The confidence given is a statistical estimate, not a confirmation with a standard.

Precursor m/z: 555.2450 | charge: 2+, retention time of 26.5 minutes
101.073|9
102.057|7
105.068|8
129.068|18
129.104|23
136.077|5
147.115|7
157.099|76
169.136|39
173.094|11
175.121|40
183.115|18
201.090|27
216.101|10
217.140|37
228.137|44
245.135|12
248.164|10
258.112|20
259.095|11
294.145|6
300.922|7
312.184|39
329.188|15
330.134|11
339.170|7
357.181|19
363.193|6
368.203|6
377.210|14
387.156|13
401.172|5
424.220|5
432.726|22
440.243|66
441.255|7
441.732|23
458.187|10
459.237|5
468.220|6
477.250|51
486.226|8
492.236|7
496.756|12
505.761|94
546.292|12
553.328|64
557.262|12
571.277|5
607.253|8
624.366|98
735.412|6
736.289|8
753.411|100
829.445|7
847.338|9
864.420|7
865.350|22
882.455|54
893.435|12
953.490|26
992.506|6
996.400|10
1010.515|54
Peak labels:
| m/z | ion |
|---|---|
| 102.057 | E immonium |
| 129.104 | y1-H2O |
| 147.115 | y1 |
| 217.140 | a2 |
| 245.135 | b2 |
| 248.164 | y2 |
| 363.193 | y3 |
| 492.236 | y4 |
| 847.338 | y7-H2O |
| 865.350 | y7 |
| 996.400 | y8 |
Putative IDs:
1. LMEEN(deam)EDTK	85%
Molecular formula: C44H72N10O21S
Mass error: +14.4 ppm

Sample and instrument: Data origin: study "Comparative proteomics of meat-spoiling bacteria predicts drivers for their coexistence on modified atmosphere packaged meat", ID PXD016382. The sample was digested using trypsin. The instrument in this experiment was Q Exactive HF-X; ions were fragmented by HCD.